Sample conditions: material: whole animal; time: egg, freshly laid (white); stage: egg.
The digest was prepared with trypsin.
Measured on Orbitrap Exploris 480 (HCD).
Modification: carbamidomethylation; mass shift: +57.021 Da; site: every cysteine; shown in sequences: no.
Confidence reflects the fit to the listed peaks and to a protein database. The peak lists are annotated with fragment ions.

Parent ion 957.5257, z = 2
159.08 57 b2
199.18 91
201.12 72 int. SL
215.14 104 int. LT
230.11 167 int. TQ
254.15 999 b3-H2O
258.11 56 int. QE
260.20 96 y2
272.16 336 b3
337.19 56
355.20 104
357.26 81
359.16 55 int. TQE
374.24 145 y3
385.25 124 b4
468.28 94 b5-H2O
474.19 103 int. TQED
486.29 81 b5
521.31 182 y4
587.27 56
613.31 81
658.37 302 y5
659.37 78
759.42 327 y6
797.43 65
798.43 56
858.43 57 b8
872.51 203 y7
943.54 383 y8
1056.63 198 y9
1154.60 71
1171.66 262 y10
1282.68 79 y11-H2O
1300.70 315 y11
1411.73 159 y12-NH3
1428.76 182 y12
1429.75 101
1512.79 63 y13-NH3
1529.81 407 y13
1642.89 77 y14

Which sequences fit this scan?
  ASLLTQEDIALTHFNLK: 99%

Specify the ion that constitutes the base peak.
At m/z 254.15: b3-H2O, corresponding to the first 3 residues (ASL), charge 1+ after loss of water.

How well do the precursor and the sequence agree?
The mass error is +5.8 ppm, as the calculated m/z is 957.5202.

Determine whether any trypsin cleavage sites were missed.
No missed sites.